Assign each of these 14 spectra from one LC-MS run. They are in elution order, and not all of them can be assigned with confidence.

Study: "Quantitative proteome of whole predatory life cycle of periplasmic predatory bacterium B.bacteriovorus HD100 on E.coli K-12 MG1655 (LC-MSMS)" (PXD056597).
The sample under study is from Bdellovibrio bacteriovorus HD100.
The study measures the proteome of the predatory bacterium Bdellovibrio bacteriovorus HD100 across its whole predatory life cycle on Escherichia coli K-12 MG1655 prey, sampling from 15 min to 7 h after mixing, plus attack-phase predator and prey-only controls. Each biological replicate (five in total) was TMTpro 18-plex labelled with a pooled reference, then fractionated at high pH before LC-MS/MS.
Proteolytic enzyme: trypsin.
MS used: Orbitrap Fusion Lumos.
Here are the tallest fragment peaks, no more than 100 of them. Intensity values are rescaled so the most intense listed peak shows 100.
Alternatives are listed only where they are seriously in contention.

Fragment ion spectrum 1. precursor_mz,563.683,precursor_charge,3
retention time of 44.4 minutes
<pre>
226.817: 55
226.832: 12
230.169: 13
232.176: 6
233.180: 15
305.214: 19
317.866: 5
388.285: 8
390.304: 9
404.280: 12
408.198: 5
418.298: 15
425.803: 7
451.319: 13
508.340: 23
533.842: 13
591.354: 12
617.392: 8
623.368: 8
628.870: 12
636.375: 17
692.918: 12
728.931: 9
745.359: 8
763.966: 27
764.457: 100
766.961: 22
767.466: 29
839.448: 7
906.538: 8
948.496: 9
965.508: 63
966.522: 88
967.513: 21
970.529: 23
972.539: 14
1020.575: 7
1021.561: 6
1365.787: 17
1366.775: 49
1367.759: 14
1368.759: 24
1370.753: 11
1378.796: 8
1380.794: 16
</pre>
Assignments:
m/z 451.32: y1 +K[TMTpro]
m/z 508.34: y2 +G
m/z 623.37: y3 +D
m/z 839.45: y5 +TD
m/z 636.38: y6^2 +K[TMTpro]
m/z 418.30: b1 +[TMTpro]-I
m/z 425.80: b2^2 +K[TMTpro]
m/z 533.84: b4^2 +TD
m/z 591.35: b5^2 +D
m/z 390.30: a1
m/z 305.21: cleaved tag
Peptide: [TMTpro]-IK[TMTpro]TDDGK[TMTpro] (probable, 90%)
Elemental formula: C56[13C]21H132N12[15N]6O22; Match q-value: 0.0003; From protein: Putative pirin-related protein (Bd0309, Q6MQZ2); Protein's organism: Bdellovibrio bacteriovorus; Precursor neutral mass: 1688.027 Da; Residues the ladder does not order: T3-D4

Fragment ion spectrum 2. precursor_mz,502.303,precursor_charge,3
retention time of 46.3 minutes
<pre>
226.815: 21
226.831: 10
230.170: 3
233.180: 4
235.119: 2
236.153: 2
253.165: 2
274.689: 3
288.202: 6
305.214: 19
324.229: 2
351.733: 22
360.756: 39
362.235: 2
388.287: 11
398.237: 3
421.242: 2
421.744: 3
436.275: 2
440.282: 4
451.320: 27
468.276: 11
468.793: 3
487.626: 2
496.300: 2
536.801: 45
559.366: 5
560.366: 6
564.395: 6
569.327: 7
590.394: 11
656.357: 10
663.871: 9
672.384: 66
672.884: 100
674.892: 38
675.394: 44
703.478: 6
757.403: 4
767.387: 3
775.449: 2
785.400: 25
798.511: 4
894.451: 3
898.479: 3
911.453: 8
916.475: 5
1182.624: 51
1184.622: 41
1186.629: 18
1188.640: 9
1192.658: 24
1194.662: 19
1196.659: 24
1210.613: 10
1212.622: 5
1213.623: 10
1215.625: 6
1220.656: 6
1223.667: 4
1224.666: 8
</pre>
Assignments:
m/z 451.32: y1 +K[TMTpro]
m/z 360.76: y3^2 +LR
m/z 468.79: y5^2 +SE
m/z 468.28: b1 +[TMTpro]-Y
m/z 569.33: b2 +T
m/z 656.36: b3 +S
m/z 785.40: b4 +E
m/z 898.48: b5 +L
m/z 590.39: y2-17
m/z 703.48: y3-17
m/z 767.39: b4-18
m/z 440.28: a1
m/z 757.40: a4
m/z 496.30: precursor-18^3
m/z 305.21: cleaved tag
Peptide: [TMTpro]-YTSELRK[TMTpro] (confident, 98%)
Elemental formula: C55[13C]14H115N13[15N]4O19; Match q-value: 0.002; From protein: FHA domain-containing protein (Bd0474, Q6MQJ2); Protein's organism: Bdellovibrio bacteriovorus; Precursor neutral mass: 1503.887 Da; Residues the ladder does not order: none

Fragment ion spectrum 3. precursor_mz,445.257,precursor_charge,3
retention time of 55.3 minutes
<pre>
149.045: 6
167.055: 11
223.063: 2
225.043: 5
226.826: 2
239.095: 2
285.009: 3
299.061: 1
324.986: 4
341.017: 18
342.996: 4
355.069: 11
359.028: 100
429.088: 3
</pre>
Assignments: no assignments
Peptide: [TMTpro]-GIHVDIGYR (possible, 60%); or anything else (possible, 40%)
Precursor neutral mass: 1332.749 Da

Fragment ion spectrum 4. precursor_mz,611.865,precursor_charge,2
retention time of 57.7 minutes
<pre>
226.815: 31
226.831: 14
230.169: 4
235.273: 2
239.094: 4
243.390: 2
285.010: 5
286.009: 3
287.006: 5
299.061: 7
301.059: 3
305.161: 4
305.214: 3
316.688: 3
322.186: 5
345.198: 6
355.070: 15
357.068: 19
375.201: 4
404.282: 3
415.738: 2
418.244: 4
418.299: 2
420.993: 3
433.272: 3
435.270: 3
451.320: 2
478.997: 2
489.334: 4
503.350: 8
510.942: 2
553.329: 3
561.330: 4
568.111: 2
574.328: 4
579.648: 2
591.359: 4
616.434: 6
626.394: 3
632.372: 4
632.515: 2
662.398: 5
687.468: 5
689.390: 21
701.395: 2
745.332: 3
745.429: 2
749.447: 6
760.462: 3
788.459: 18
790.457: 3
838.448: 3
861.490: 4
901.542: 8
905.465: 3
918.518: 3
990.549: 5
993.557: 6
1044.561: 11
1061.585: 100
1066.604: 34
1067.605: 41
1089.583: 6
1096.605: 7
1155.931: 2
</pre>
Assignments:
m/z 322.19: y2 +FR
m/z 435.27: y3 +L
m/z 591.36: y5 +GV
m/z 662.40: y6 +A
m/z 790.46: y7 +Q
m/z 861.49: y8 +A
m/z 433.27: b2 +[TMTpro]-GA
m/z 561.33: b3 +Q
m/z 632.37: b4 +A
m/z 689.39: b5 +G
m/z 788.46: b6 +V
m/z 901.54: b7 +L
m/z 305.16: y2-17
m/z 418.24: y3-17
m/z 574.33: y5-17
m/z 760.46: a6
m/z 305.21: cleaved tag
Peptide: [TMTpro]-GAQAGVLFR (confident, 99%)
Elemental formula: C49[13C]7H92N14[15N]2O14; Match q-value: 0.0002; From protein: Copper-transporting ATPase copA (copA, Q6ML02); Protein's organism: Bdellovibrio bacteriovorus; Precursor neutral mass: 1221.715 Da; Residues the ladder does not order: F8-R9

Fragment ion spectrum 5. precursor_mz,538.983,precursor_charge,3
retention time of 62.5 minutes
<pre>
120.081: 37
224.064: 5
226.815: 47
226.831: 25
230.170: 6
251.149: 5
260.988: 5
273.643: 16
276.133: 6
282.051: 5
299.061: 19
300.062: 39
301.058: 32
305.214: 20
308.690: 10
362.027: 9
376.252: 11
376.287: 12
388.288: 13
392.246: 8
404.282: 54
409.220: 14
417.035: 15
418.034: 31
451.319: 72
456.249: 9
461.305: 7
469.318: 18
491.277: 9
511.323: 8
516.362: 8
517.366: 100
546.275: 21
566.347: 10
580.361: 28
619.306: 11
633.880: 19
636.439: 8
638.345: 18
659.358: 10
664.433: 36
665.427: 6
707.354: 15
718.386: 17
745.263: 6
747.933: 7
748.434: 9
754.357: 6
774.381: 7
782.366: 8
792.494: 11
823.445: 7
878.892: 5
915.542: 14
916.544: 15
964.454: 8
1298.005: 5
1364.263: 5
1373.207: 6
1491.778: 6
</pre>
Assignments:
m/z 451.32: y1 +K[TMTpro]
m/z 580.36: y2 +E
m/z 823.45: y4 +NE
m/z 404.28: b1 +[TMTpro]-V
m/z 517.37: b2 +I
m/z 664.43: b3 +F
m/z 792.49: b4 +Q
m/z 376.29: a1
m/z 636.44: a3
m/z 120.08: Imm-F
m/z 305.21: cleaved tag
Peptide: [TMTpro]-VIFQNEEK[TMTpro] (confident, 99%)
Elemental formula: C61[13C]14H121N13[15N]4O21; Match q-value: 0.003; From protein: Uncharacterized protein (Bd0498, Q6MQH0); Protein's organism: Bdellovibrio bacteriovorus; Precursor neutral mass: 1613.927 Da; Residues the ladder does not order: N5-E6

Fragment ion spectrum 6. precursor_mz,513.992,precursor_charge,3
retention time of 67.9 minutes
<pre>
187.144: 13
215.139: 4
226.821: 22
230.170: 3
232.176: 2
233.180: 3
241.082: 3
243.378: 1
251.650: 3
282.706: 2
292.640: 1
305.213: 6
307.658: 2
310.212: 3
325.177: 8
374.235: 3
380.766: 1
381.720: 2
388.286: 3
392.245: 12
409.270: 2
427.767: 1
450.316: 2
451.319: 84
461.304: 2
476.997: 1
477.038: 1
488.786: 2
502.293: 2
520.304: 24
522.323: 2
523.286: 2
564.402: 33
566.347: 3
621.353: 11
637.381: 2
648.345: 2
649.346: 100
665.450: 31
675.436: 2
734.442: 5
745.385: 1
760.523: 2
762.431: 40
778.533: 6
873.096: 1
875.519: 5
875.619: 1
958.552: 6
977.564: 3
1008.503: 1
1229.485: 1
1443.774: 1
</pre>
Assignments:
m/z 451.32: y1 +K[TMTpro]
m/z 564.40: y2 +I
m/z 282.71: y2^2
m/z 665.45: y3 +T
m/z 778.53: y4 +L
m/z 392.25: b1 +[TMTpro]-S
m/z 520.30: b2 +Q
m/z 649.35: b3 +E
m/z 762.43: b4 +L
m/z 875.52: b5 +L
m/z 760.52: y4-18
m/z 380.77: y4-18^2
m/z 566.35: y7-17^2
m/z 502.29: b2-18
m/z 958.55: b6-18
m/z 621.35: a3
m/z 187.14: LT-28 internal
m/z 215.14: LT internal
m/z 305.21: cleaved tag
Peptide: [TMTpro]-SQELLTIK[TMTpro] (confident, 99%)
Elemental formula: C57[13C]14H124N12[15N]4O20; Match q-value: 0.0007; From protein: FHA domain-containing protein (Bd0473, Q6MQJ3); Protein's organism: Bdellovibrio bacteriovorus; Precursor neutral mass: 1538.954 Da; Residues the ladder does not order: none

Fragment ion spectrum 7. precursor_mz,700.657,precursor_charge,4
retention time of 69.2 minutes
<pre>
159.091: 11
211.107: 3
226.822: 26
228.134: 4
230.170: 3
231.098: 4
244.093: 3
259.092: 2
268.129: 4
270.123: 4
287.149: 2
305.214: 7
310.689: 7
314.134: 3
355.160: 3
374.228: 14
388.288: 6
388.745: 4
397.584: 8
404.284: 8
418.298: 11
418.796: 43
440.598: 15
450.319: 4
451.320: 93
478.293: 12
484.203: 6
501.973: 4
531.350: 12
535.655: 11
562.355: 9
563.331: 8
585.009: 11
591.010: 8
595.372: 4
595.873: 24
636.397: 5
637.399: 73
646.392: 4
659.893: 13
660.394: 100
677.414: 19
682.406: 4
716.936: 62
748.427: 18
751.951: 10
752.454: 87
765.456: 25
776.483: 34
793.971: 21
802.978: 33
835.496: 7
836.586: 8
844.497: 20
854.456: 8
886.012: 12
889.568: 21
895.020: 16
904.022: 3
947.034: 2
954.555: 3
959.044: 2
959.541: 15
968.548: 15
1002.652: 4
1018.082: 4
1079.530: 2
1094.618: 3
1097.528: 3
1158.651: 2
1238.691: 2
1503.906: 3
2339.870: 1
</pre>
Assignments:
m/z 451.32: y1 +K[TMTpro]
m/z 637.40: y2 +W
m/z 765.46: y3 +Q
m/z 1094.62: y6 +TEV
m/z 404.28: b1 +[TMTpro]-V
m/z 836.59: b2 +K[TMTpro]
m/z 418.80: b2^2
m/z 531.35: b4^2 +PQ
m/z 595.87: b5^2 +E
m/z 660.39: b6^2 +E
m/z 716.94: b7^2 +L
m/z 1503.91: b8 +A
m/z 752.45: b8^2
m/z 802.98: b9^2 +T
m/z 904.02: b11^2 +TT
m/z 968.55: b12^2 +E
m/z 1018.08: b13^2 +V
m/z 310.69: y2-17^2
m/z 748.43: y3-17
m/z 793.97: b9-18^2
m/z 844.50: b10-18^2
m/z 895.02: b11-18^2
m/z 959.54: b12-18^2
m/z 228.13: VQ internal
m/z 231.10: TE internal
m/z 259.09: EE internal
m/z 355.16: PQE internal
m/z 484.20: PQEE internal
m/z 159.09: Imm-W
m/z 305.21: cleaved tag
Peptide: [TMTpro]-VK[TMTpro]PQEELATTTEVQWK[TMTpro] (confident, 99%)
Elemental formula: C108[13C]21H210N24[15N]6O37; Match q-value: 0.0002; From protein: FecR protein domain-containing protein (Bd2405, Q6MKI5); Protein's organism: Bdellovibrio bacteriovorus; Precursor neutral mass: 2798.599 Da; Residues the ladder does not order: P3-Q4

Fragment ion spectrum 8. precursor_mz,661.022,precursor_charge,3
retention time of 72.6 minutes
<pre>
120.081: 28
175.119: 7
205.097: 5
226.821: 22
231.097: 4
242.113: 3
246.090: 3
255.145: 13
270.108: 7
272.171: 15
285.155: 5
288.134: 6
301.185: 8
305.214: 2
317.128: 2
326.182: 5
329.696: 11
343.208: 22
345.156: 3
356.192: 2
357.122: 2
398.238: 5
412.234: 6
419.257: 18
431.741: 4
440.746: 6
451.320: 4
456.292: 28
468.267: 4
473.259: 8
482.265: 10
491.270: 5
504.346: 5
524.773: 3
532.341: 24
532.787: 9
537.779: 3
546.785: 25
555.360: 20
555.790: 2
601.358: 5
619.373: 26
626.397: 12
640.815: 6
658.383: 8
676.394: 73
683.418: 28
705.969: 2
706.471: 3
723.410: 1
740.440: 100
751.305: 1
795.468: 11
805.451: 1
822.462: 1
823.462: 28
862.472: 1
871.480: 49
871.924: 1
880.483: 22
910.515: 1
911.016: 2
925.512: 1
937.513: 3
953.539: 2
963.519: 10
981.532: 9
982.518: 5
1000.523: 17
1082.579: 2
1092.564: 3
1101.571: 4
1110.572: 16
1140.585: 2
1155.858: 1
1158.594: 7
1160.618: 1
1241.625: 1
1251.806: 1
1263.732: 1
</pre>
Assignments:
m/z 175.12: y1 +R
m/z 272.17: y2 +P
m/z 343.21: y3 +A
m/z 456.29: y4 +I
m/z 555.36: y5 +V
m/z 626.40: y6 +A
m/z 683.42: y7 +G
m/z 740.44: y8 +G
m/z 871.48: y9 +M
m/z 1000.52: y10 +E
m/z 1101.57: y11 +T
m/z 1158.59: y12 +G
m/z 419.26: b1 +[TMTpro]-N
m/z 532.34: b2 +I
m/z 619.37: b3 +S
m/z 676.39: b4 +G
m/z 823.46: b5 +F
m/z 880.48: b6 +G
m/z 981.53: b7 +T
m/z 1110.57: b8 +E
m/z 255.15: y2-17
m/z 326.18: y3-17
m/z 723.41: y8-17
m/z 982.52: y10-18
m/z 1140.59: y12-18
m/z 601.36: b3-18
m/z 658.38: b4-18
m/z 805.45: b5-18
m/z 862.47: b6-18
m/z 963.52: b7-18
m/z 1092.56: b8-18
m/z 504.35: a2
m/z 795.47: a5
m/z 953.54: a7
m/z 1082.58: a8
m/z 205.10: GF internal
m/z 231.10: TE internal
m/z 246.09: MGG internal
m/z 285.16: GGAV internal
m/z 317.13: MGGA internal
m/z 120.08: Imm-F
m/z 305.21: cleaved tag
Peptide: [TMTpro]-NISGFGTEMGGAVIAPR (confident, 99%)
Elemental formula: C80[13C]7H142N22[15N]2O26S; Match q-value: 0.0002; From protein: Cys/Met metabolism lyase (PLP-dependent) (Bd1386, Q6MN74); Protein's organism: Bdellovibrio bacteriovorus; Precursor neutral mass: 1980.044 Da; Residues the ladder does not order: none

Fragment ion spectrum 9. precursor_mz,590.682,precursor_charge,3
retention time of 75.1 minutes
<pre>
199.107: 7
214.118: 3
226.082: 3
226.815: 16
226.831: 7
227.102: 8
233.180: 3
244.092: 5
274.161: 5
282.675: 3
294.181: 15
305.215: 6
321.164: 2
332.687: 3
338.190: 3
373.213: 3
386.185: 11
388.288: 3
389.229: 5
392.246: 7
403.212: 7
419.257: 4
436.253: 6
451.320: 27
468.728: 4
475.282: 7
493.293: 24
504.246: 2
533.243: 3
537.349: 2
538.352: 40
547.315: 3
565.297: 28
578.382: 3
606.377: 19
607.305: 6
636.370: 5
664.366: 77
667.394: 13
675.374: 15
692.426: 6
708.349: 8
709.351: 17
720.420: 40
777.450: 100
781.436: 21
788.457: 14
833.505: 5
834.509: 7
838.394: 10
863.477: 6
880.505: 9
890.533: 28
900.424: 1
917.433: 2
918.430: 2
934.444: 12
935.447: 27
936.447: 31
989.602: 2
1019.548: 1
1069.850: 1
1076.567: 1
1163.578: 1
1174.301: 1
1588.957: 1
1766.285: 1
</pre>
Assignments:
m/z 451.32: y1 +K[TMTpro]
m/z 538.35: y2 +S
m/z 667.39: y3 +E
m/z 781.44: y4 +N
m/z 880.51: y5 +V
m/z 436.25: b1 +[TMTpro]-M
m/z 565.30: b2 +E
m/z 664.37: b3 +V
m/z 777.45: b4 +L
m/z 890.53: b5 +I
m/z 989.60: b6 +V
m/z 863.48: y5-17
m/z 636.37: a3
m/z 214.12: VN internal
m/z 226.08: NE-18 internal
m/z 244.09: NE internal
m/z 305.22: cleaved tag
Peptide: [TMTpro]-MEVLIVNESK[TMTpro] (confident, 99%)
Elemental formula: C66[13C]14H138N14[15N]4O23S; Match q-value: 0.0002; From protein: Endoribonuclease YbeY (ybeY, Q6MMY3); Protein's organism: Bdellovibrio bacteriovorus; Precursor neutral mass: 1769.024 Da; Residues the ladder does not order: none
Probable second peptide in the scan: [TMTpro]-STLNLPETGFPMR/3 at m/z 589.65, with y3 403.21, b2 493.29, b3 606.38, y5 607.31, y6 708.35, b4 720.42, b5 833.51, y8 934.44

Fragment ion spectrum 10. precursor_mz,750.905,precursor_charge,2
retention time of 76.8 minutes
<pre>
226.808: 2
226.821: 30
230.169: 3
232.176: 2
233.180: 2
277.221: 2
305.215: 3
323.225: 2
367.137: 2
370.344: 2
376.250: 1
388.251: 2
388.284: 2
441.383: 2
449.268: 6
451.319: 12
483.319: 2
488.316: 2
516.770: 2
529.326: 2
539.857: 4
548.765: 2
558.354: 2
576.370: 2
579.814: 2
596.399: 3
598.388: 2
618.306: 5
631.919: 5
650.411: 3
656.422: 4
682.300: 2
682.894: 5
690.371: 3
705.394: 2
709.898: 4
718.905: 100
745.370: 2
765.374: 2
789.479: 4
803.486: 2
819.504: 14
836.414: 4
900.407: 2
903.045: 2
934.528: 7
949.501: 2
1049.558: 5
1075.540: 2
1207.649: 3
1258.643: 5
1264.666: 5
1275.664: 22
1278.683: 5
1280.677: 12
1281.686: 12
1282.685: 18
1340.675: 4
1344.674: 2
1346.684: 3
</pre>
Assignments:
m/z 488.32: y4
m/z 819.50: y7 +FAL
m/z 934.53: y8 +D
m/z 1049.56: y9 +D
m/z 682.30: b3 +[TMTpro]-M[Oxidation]DD
m/z 900.41: b5 +FA
m/z 516.77: y9-17^2
m/z 618.31: b3-64
m/z 765.37: b4-64
m/z 718.91: precursor-64^2
m/z 305.22: cleaved tag
Peptide: [TMTpro]-M[Oxidation]DDFALTVLR (probable, 90%)
Elemental formula: C60[13C]7H110N14[15N]2O20S; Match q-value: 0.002; From protein: DoxD-like family protein (doxD, Q6MPS7); Protein's organism: Bdellovibrio bacteriovorus; Precursor neutral mass: 1499.795 Da; Residues the ladder does not order: F4-A5, T7-R10

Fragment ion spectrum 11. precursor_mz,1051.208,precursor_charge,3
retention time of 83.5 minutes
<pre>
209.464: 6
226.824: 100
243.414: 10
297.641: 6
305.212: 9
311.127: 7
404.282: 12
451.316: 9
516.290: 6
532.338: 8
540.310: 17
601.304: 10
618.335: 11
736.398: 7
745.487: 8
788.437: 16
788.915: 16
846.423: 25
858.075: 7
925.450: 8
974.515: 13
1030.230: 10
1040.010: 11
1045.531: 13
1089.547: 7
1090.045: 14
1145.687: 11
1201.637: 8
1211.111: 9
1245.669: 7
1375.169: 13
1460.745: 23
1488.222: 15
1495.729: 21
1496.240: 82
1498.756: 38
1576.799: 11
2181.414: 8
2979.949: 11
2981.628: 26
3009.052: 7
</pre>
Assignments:
m/z 618.34: y5
m/z 788.44: y7 +GL
m/z 974.52: y8 +W
m/z 1201.64: y11 +GAV
m/z 1460.75: y14 +AST
m/z 404.28: b1 +[TMTpro]-V
m/z 540.31: b6^2
m/z 1576.80: b11
m/z 788.92: b11^2
m/z 846.42: b12^2 +D
m/z 925.45: b14^2 +AS
m/z 1040.01: b17^2 +TGA
m/z 1089.55: b18^2 +V
m/z 1211.11: b20^2 +WG
m/z 601.30: y5-17
m/z 1045.53: precursor-17^3
m/z 305.21: cleaved tag
m/z 1090.05: b18^2+i
Peptide: [TMTpro]-VYELNRVPEGDDASTGAVWGLPQAFR (probable, 90%)
Elemental formula: C135[13C]7H216N36[15N]2O43; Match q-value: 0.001; From protein: Putative helicase/SNF2 family domain protein (Bd1666, Q6MMG5); Protein's organism: Bdellovibrio bacteriovorus; Precursor neutral mass: 3150.602 Da; Residues the ladder does not order: Y2-R6, V7-D11, A13-S14, G16-A17, P22-R26

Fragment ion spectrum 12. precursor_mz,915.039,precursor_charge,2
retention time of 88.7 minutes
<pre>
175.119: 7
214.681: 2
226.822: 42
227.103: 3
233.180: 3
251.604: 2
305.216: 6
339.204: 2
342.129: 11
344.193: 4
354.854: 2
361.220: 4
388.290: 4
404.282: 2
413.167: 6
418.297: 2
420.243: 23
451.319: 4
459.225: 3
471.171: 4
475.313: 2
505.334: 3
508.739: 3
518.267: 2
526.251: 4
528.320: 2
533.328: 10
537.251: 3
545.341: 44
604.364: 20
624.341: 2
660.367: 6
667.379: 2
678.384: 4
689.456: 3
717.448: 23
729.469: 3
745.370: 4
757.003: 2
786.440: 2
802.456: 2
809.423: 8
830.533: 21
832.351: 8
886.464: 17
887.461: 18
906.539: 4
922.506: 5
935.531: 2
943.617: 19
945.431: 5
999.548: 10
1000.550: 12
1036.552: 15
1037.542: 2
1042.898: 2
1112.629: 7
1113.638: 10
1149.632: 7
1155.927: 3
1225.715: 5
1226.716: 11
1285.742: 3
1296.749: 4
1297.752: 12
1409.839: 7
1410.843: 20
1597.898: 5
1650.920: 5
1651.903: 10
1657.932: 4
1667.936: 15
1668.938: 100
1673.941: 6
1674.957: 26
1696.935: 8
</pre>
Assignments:
m/z 175.12: y1 +R
m/z 361.22: y3 +SV
m/z 545.34: y5 +AI
m/z 660.37: y6 +D
m/z 886.46: y8 +PE
m/z 999.55: y9 +L
m/z 1112.63: y10 +L
m/z 1225.72: y11 +L
m/z 1296.75: y12 +A
m/z 1409.84: y13 +L
m/z 420.24: b1 +[TMTpro]-D
m/z 533.33: b2 +L
m/z 604.36: b3 +A
m/z 717.45: b4 +L
m/z 830.53: b5 +L
m/z 943.62: b6 +L
m/z 344.19: y3-17
m/z 528.32: y5-17
m/z 505.33: a2
m/z 689.46: a4
m/z 342.13: PED internal
m/z 413.17: PEDA internal
m/z 526.25: PEDAI internal
m/z 305.22: cleaved tag
m/z 887.46: y8+i
m/z 1000.55: y9+i
Peptide: [TMTpro]-DLALLLPEDAISVR (confident, 99%)
Elemental formula: C76[13C]7H142N18[15N]2O25; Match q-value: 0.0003; From protein: FAD dependent oxidoreductase domain-containing protein (Bd3778, Q6MGY8); Protein's organism: Bdellovibrio bacteriovorus; Precursor neutral mass: 1828.063 Da; Residues the ladder does not order: P7-E8, A10-I11, S12-V13

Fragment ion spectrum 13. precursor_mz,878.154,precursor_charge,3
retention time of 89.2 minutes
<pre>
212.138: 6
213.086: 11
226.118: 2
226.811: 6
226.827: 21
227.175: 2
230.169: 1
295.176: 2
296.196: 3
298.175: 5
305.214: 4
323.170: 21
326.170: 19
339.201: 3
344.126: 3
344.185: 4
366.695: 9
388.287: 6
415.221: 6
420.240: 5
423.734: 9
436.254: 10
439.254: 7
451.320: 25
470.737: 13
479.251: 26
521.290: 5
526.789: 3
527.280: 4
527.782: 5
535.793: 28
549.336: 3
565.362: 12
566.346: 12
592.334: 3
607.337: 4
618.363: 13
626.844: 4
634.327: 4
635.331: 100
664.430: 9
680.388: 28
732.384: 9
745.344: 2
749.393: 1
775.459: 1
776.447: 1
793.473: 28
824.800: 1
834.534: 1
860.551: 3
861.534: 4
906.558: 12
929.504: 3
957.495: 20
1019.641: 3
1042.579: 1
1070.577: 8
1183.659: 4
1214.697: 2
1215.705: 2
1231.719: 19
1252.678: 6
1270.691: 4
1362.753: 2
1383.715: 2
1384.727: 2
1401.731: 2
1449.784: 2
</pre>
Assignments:
m/z 451.32: y1 +K[TMTpro]
m/z 566.35: y2 +D
m/z 680.39: y3 +N
m/z 793.47: y4 +L
m/z 906.56: y5 +I
m/z 1019.64: y6 +I
m/z 1231.72: y8 +PD
m/z 1362.75: y9 +M
m/z 1449.78: y10 +S
m/z 420.24: b1 +[TMTpro]-D
m/z 521.29: b2 +T
m/z 635.33: b3 +N
m/z 732.38: b4 +P
m/z 957.50: b6 +PQ
m/z 1070.58: b7 +L
m/z 1183.66: b8 +L
m/z 1270.69: b9 +S
m/z 1401.73: b10 +M
m/z 775.46: y4-18
m/z 776.45: y4-17
m/z 1214.70: y8-17
m/z 1252.68: b9-18
m/z 1383.72: b10-18
m/z 607.34: a3
m/z 929.50: a6
m/z 1042.58: a7
m/z 213.09: PD internal
m/z 226.12: PQ internal
m/z 227.18: LL internal
m/z 323.17: PPQ internal
m/z 326.17: PDI internal
m/z 339.20: PQL internal
m/z 344.13: MPD internal
m/z 436.25: PPQL internal
m/z 439.25: PDII internal
m/z 549.34: PPQLL internal
m/z 305.21: cleaved tag
m/z 1215.71: y8-17+i
m/z 1384.73: b10-18+i
Peptide: [TMTpro]-DTNPPQLLSMPDIILNDK[TMTpro] (confident, 99%)
Elemental formula: C104[13C]14H196N24[15N]4O36S; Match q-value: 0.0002; From protein: CUB domain-containing protein (Bd1247, Q6MNK4); Protein's organism: Bdellovibrio bacteriovorus; Precursor neutral mass: 2631.440 Da; Residues the ladder does not order: P5-Q6, P11-D12

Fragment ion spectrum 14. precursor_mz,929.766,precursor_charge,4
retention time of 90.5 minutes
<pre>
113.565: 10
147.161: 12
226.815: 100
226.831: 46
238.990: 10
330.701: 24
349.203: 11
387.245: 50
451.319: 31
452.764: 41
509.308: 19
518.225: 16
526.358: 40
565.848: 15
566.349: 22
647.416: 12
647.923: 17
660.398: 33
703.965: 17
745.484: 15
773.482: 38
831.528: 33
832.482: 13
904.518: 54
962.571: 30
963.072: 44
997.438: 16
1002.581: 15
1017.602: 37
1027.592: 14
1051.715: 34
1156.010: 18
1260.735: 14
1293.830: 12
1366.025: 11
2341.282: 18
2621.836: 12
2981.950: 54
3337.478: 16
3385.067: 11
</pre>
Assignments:
m/z 451.32: y1 +K[TMTpro]
m/z 1051.72: y4 +PAK[TMTpro]
m/z 526.36: y4^2
m/z 1293.83: y6 +LE
m/z 647.42: y6^2
m/z 703.97: y7^2 +I
m/z 962.57: y11^2
m/z 660.40: b3 +[TMTpro]-QQV
m/z 773.48: b4 +L
m/z 904.52: b5 +M
m/z 1017.60: b6 +I
m/z 745.48: a4
m/z 518.23: PYEQ internal
m/z 647.92: y6^2+i
m/z 963.07: y11^2+i
Peptide: [TMTpro]-QQVLMILESEGMEPYEQILEPAK[TMTpro]K[TMTpro] (probable, 90%)
Elemental formula: C148[13C]21H278N32[15N]6O49S2; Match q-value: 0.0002; From protein: Cupin type-2 domain-containing protein (Bd0870, Q6MPI3); Protein's organism: Bdellovibrio bacteriovorus; Precursor neutral mass: 3715.035 Da; Residues the ladder does not order: Q1-V3, L7-E13, P14-Q17, L19-E20, P21-K23